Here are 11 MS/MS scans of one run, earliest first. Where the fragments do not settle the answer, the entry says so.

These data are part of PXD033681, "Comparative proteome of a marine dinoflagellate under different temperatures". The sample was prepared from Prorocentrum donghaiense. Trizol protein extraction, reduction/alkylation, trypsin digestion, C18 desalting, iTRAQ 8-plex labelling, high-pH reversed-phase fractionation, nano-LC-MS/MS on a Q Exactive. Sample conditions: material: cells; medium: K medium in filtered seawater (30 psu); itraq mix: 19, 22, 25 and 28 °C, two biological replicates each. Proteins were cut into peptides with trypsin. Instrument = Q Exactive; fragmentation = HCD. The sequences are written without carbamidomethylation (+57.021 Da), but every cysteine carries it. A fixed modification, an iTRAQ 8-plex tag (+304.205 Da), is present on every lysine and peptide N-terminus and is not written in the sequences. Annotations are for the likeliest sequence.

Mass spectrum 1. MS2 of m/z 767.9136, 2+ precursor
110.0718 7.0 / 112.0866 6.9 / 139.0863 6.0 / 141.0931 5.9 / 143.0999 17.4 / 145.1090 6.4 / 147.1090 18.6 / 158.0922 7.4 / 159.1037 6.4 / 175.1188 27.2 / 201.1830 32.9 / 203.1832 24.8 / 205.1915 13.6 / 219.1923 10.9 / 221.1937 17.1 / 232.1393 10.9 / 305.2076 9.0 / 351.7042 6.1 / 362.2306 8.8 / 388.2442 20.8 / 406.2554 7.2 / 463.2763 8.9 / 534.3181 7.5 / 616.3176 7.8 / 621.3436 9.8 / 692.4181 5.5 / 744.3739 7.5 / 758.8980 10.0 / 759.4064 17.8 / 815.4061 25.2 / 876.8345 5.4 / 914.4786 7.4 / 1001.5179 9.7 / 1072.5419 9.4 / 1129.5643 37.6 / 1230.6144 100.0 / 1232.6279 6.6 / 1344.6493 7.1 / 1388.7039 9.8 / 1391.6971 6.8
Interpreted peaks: 175.12 = y1, 232.14 = y2, 616.32 = y6, 744.37 = y7, 815.41 = y8, 914.48 = y9, 1001.52 = y10, 1072.54 = y11, 1129.56 = y12, 406.26 = b1, 463.28 = b2, 534.32 = b3, 621.34 = b4, 158.09 = y1-NH3, 758.90 = precursor-H2O 2+, 759.41 = precursor-NH3 2+, 112.09 = imm R-NH3
Suggested sequence: TGASVAQANAQGR (confident, 99%)
Modified residues: only the fixed ones
Molecular formula: C55[13C]7H107N22[15N]O22
Order not fixed by the main ion series: A8-Q11

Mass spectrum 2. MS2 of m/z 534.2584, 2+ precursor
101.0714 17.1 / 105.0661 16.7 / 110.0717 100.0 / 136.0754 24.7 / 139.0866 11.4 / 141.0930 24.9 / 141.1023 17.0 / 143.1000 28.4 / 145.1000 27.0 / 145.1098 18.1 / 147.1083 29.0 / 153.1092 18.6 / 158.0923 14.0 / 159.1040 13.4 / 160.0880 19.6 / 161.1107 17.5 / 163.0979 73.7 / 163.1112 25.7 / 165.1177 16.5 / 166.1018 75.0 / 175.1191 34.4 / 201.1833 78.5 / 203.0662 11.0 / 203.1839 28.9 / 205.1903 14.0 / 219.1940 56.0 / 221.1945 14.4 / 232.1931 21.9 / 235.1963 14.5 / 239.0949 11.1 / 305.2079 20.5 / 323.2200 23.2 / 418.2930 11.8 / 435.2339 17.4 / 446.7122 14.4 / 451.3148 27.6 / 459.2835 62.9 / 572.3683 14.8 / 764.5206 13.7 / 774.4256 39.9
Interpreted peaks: no assignments
Suggested sequence: not identified

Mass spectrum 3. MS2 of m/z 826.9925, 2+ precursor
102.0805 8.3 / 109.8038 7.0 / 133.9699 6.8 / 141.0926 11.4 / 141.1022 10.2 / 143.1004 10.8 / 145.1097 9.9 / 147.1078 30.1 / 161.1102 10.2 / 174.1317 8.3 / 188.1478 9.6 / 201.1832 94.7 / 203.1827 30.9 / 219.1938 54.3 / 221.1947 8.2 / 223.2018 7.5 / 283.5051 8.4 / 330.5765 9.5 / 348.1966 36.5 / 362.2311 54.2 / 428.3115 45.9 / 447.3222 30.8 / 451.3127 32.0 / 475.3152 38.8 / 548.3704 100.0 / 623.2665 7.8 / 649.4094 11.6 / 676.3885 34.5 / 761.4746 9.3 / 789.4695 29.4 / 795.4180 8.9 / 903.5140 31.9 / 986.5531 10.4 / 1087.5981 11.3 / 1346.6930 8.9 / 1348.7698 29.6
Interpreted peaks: 451.31 = y1, 548.37 = y2, 649.41 = y3, 362.23 = b1, 475.32 = b2, 676.39 = b4, 789.47 = b5, 903.51 = b6, 986.55 = b7-H2O, 1087.60 = b8-H2O, 447.32 = a2, 761.47 = a5
Suggested sequence: GLSNLNTTPK (confident, 99%)
Modified residues: only the fixed ones
Molecular formula: C58[13C]14H125N19[15N]2O22
Order not fixed by the main ion series: S3-N4

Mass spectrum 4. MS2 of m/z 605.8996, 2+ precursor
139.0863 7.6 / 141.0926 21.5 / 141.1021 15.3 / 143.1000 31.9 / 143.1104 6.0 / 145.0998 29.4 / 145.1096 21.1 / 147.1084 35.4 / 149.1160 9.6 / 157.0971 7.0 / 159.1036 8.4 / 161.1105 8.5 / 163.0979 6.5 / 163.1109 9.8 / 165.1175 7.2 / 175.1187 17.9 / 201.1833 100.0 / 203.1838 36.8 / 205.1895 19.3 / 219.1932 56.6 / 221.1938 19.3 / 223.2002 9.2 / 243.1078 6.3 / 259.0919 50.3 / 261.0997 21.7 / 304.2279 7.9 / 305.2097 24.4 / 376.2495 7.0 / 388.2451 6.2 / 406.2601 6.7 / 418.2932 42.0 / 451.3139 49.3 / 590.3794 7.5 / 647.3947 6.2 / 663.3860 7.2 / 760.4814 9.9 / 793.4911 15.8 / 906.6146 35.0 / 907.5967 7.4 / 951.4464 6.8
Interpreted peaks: no assignments
Suggested sequence: unknown

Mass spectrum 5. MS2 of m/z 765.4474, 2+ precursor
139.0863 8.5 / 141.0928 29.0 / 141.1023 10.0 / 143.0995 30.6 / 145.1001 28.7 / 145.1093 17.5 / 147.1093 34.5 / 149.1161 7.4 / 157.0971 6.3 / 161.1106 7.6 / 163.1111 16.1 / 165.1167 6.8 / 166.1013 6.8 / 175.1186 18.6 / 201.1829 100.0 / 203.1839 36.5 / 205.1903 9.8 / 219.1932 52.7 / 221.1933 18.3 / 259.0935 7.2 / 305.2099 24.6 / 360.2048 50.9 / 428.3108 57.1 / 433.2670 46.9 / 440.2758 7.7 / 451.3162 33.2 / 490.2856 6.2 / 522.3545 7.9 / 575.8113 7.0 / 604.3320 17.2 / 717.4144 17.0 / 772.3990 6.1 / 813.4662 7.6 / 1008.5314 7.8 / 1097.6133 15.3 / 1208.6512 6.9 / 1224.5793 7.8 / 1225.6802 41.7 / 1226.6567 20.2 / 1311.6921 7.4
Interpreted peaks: 451.32 = y1, 522.35 = y2, 813.47 = y5, 1097.61 = y9, 433.27 = b1, 490.29 = b2, 604.33 = b4, 717.41 = b5, 1008.53 = b8, 305.21 = tag ion
Suggested sequence: QGGGLSGFAK (fairly confident, 90%)
Modified residues: only the fixed ones
Molecular formula: C54[13C]14H112N18[15N]2O19
From protein: 1-deoxy-D-xylulose-5-phosphate synthase (PCOR1329_LOCUS225, A0ABN9P6K0)
Order not fixed by the main ion series: S6-F8

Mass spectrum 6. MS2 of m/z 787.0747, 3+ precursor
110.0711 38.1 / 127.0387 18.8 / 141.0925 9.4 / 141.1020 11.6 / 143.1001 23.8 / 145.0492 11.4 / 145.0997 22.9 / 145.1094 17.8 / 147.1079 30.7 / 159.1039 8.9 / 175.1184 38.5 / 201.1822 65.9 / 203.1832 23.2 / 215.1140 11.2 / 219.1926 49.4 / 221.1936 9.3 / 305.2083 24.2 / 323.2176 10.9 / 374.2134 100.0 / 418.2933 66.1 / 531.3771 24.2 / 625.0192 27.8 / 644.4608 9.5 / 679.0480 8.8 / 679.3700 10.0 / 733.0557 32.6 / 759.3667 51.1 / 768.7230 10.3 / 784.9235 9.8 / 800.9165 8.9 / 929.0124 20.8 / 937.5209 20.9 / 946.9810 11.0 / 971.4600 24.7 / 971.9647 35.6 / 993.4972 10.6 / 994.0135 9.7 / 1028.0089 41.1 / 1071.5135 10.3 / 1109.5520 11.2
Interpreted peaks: no assignments
Suggested sequence: unassigned

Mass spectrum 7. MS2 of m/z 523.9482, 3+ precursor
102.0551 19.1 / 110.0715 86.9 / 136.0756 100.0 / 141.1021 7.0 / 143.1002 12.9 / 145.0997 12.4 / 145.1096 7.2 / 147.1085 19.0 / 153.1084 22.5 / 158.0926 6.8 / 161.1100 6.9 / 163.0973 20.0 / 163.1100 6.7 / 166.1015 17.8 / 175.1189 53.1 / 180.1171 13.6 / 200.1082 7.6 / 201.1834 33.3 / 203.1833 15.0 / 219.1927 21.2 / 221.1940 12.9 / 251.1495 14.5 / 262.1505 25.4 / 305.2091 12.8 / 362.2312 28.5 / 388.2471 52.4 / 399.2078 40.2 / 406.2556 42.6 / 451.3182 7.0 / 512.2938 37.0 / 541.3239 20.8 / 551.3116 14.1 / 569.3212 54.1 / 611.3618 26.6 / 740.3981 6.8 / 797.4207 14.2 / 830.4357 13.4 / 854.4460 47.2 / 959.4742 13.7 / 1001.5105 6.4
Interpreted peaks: no assignments
Suggested sequence: none found

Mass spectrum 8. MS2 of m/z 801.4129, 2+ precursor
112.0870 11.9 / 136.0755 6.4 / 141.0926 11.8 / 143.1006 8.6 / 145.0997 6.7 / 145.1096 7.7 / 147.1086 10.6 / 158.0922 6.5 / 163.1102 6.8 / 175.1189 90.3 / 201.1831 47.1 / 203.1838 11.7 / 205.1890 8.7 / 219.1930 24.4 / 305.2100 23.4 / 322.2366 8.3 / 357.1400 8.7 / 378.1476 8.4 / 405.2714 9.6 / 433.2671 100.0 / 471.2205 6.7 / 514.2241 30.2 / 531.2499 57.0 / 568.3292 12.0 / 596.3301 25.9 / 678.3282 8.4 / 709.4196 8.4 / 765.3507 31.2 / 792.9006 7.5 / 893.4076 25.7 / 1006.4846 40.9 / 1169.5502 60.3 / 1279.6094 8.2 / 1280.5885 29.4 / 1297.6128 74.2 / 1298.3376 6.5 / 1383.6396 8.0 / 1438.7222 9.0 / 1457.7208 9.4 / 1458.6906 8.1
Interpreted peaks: 175.12 = y1, 531.25 = y5, 678.33 = y6, 765.35 = y7, 893.41 = y8, 1006.48 = y9, 1169.55 = y10, 433.27 = b1, 596.33 = b2, 709.42 = b3, 158.09 = y1-NH3, 514.22 = y5-NH3, 405.27 = a1, 568.33 = a2, 792.90 = precursor-NH3 2+, 357.14 = int(PGSD), 112.09 = imm R-NH3, 136.08 = imm Y, 305.21 = tag ion
Suggested sequence: QYLQSFPGSDR (confident, 98%)
Modified residues: only the fixed ones
Molecular formula: C64[13C]7H108N19[15N]O22
Order not fixed by the main ion series: P7-D10

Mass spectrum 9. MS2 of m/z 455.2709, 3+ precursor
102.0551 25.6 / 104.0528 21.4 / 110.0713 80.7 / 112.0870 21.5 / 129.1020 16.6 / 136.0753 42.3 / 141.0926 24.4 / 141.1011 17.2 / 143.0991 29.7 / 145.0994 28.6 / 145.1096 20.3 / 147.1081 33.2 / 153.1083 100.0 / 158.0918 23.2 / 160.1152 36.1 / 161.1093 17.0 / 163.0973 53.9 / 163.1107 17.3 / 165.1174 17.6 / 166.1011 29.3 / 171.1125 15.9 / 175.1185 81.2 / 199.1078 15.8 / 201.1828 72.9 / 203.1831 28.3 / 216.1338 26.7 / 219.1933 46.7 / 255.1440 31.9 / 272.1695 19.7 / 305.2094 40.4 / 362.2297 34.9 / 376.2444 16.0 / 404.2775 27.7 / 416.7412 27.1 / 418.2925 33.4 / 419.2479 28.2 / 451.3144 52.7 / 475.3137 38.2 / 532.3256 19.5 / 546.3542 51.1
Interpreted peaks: 175.12 = y1, 272.17 = y2, 419.25 = y3, 532.33 = y4, 418.29 = b1, 416.74 = b4 2+, 158.09 = y1-NH3, 255.14 = y2-NH3, 102.06 = imm E, 112.09 = imm R-NH3, 305.21 = tag ion
Suggested sequence: IREELFPR (tentative, 50%); alternatively LREELFPR (doubtful, 30%)

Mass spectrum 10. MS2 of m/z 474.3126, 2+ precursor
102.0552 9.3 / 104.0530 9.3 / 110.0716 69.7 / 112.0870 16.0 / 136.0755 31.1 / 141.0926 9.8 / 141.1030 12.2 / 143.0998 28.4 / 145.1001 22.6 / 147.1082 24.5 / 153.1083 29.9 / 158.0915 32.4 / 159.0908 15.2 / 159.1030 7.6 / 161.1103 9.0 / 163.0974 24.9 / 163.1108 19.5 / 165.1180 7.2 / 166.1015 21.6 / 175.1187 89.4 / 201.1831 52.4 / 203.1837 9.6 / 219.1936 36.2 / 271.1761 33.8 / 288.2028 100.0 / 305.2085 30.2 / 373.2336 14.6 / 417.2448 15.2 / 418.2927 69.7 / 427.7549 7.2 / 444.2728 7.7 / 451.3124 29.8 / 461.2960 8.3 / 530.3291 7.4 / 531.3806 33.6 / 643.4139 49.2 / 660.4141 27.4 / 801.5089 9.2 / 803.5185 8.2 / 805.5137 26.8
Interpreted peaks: no assignments
Suggested sequence: none found

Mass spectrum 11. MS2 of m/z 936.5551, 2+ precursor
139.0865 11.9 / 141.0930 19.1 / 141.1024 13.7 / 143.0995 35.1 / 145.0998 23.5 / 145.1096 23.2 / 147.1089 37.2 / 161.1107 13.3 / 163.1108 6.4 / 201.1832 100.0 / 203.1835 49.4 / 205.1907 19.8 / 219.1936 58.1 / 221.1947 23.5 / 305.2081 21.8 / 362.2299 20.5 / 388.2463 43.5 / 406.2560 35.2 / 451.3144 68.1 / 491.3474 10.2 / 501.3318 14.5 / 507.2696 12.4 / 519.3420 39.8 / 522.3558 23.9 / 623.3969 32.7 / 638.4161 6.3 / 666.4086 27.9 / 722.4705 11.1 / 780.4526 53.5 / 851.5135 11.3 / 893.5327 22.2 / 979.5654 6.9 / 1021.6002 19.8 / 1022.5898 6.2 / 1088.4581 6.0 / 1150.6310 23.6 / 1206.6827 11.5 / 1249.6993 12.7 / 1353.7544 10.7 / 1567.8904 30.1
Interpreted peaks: 451.31 = y1, 522.36 = y2, 623.40 = y3, 722.47 = y4, 851.51 = y5, 979.57 = y6, 1206.68 = y8, 1353.75 = y9, 406.26 = b1, 519.34 = b2, 666.41 = b3, 780.45 = b4, 893.53 = b5, 1021.60 = b6, 1150.63 = b7, 1249.70 = b8, 501.33 = b2-H2O, 491.35 = a2, 638.42 = a3, 305.21 = tag ion
Suggested sequence: TLFNLQEVTAK (confident, 99%)
Modified residues: only the fixed ones
Molecular formula: C71[13C]14H142N20[15N]2O24
From protein: 4-hydroxy-3-methylbut-2-en-1-yl diphosphate synthase (PCOR1329_LOCUS75189, A0ABN9XET0)
Order not fixed by the main ion series: none